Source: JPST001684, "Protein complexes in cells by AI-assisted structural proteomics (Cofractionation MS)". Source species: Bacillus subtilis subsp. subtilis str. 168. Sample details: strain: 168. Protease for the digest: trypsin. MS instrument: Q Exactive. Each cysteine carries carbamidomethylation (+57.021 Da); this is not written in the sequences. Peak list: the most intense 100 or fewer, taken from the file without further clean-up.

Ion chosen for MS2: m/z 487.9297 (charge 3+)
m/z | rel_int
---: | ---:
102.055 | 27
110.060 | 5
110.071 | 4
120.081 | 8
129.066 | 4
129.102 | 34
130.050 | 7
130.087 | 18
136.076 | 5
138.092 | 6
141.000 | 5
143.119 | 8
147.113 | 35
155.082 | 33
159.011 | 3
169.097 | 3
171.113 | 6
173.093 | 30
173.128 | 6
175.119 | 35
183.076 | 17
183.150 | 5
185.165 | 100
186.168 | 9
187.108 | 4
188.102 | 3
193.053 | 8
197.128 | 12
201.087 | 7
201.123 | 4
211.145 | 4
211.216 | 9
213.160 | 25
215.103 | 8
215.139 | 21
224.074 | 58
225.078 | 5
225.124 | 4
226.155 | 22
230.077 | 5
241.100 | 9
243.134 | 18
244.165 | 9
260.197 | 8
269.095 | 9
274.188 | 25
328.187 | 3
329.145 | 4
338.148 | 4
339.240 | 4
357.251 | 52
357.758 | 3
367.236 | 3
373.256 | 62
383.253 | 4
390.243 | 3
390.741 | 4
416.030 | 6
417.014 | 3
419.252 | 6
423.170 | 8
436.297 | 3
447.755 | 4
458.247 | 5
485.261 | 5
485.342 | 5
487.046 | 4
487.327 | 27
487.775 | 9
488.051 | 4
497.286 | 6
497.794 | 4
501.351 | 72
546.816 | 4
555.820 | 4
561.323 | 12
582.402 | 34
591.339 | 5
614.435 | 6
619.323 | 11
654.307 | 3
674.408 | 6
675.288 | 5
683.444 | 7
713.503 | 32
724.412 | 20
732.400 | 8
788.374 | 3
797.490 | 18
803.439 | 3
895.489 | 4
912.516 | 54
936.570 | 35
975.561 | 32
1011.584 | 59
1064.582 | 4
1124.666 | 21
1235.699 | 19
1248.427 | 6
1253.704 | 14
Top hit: M(+15.99)NRQELITEALK (strong)
Modifications: oxidation on M1 | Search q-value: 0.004 | Observed mass: 1460.767 Da
Fragment ions: 147.113: y1, 260.197: y2, 561.323: y5, 674.408: y6, 675.288: b5, 338.148: b5 2+, 788.374: b6, 129.102: y1-H2O, 130.087: y1-NH3, 329.145: b5-H2O 2+, 102.055: immonium E